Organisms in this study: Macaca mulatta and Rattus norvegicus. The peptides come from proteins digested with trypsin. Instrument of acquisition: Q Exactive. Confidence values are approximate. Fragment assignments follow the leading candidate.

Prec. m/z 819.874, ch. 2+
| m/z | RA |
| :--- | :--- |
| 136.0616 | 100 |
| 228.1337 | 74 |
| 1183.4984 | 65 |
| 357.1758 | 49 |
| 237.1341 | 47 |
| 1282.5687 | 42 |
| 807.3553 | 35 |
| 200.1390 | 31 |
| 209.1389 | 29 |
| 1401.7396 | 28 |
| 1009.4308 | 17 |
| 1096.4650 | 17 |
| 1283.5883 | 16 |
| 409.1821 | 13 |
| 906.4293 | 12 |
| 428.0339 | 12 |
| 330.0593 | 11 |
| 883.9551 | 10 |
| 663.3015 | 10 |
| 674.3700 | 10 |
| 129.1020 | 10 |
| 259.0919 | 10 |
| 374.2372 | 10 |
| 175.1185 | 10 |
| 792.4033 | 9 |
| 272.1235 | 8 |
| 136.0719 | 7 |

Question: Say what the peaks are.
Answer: 175.1185 = y1 | 663.3015 = y7 | 807.3553 = y9 | 906.4293 = y10 | 1009.4308 = y11 | 1096.4650 = y12 | 1183.4984 = y13 | 1282.5687 = y14 | 228.1337 = b2 | 357.1758 = b3 | 200.1390 = a2

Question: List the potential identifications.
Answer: NLEVSSCVGSGGSSEAR
Chance of being right: 99%
Other candidates: none

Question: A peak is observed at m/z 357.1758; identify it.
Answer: What appears at m/z 357.1758 is b3, namely the first 3 residues (NLE), charge 1+.

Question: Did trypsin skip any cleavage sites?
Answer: Missed sites: 0.